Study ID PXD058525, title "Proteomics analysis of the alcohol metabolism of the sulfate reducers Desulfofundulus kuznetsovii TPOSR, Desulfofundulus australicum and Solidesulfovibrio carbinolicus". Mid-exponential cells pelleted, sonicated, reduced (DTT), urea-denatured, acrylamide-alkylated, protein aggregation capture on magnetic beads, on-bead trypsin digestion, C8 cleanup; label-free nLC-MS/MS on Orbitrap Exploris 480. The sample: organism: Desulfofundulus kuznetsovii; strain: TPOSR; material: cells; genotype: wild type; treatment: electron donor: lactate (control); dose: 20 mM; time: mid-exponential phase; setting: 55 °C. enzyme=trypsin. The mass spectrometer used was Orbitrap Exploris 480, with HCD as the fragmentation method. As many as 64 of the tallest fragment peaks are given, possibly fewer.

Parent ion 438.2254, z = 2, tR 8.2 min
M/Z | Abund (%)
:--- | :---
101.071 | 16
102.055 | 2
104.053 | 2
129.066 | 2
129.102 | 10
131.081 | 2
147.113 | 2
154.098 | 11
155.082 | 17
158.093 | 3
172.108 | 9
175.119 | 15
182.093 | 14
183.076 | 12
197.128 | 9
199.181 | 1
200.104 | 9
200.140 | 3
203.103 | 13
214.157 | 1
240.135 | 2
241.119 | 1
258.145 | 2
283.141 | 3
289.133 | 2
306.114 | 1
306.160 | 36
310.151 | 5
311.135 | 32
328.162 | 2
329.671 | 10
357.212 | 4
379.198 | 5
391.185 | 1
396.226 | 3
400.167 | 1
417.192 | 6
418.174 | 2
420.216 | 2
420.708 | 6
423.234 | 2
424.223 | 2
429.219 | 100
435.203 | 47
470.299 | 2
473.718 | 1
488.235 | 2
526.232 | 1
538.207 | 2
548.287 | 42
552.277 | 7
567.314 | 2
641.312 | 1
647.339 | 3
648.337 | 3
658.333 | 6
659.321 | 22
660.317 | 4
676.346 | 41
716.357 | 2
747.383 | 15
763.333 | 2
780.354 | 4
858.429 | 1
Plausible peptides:
1. QAQIEMR: 99%
Theoretical neutral mass: 874.4331 Da | Error: +3.6 ppm | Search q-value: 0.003 | Observed mass: 874.436 Da | Termini: one end was not made by the enzyme | Stretches of unproven order: none
Peak assignments: 429.22 [prec-H2O²⁺] | 435.20 [y3] | 548.29 [y4] | 676.35 [y5] | 306.16 [y2] | 311.14 [b3-NH3] | 659.32 [y5-NH3] | 101.07 [a1] | 747.38 [y6] | 175.12 [y1] | 182.09 [b2-H2O] | 183.08 [b2-NH3] | 329.67 [y5-H2O²⁺] | 172.11 [a2] | 200.10 [b2] | 552.28 [b5-H2O] | 658.33 [y5-H2O] | 417.19 [y3-H2O] | 310.15 [b3-H2O] | 158.09 [y1-NH3] | 289.13 [y2-NH3] | 424.22 [b4-NH3] | 104.05 [imm M] | 328.16 [b3] | 102.06 [imm E] | 423.23 [b4-H2O] | 418.17 [y3-NH3]